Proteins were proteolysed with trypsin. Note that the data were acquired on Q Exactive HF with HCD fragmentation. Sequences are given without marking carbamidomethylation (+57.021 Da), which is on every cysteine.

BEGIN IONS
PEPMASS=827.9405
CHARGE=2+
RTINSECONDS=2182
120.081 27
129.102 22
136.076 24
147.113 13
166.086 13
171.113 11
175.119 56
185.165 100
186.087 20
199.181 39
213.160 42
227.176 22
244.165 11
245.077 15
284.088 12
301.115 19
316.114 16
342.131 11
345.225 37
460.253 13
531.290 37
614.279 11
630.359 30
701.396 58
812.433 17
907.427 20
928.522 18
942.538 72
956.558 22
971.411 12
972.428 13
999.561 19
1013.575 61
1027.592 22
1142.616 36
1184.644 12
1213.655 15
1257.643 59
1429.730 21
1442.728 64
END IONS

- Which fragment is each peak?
    171.113 int IG
  175.119 y1
  185.165 a2
  186.087 int GQ
  213.160 b2
  245.077 int DE
  301.115 int GQD
  316.114 int DEA
  345.225 y3
  460.253 y4
  531.290 y5
  630.359 y6
  701.396 y7
  812.433 y8-NH3
  942.538 y9
  1013.575 y10
  1142.616 y11
  1257.643 y12
  1442.728 y14

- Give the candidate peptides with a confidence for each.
  1. VIGQDEAIQAVADAVR, 99%

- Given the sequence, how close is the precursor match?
  The expected m/z is 827.9416, making the error -1.3 ppm.

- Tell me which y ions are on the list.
  y1, y3, y4, y5, y6, y7, y9, y10, y11, y12 and y14.

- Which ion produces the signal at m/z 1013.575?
  m/z 1013.575, ion y10, the last 10 residues (AIQAVADAVR), charge 1+.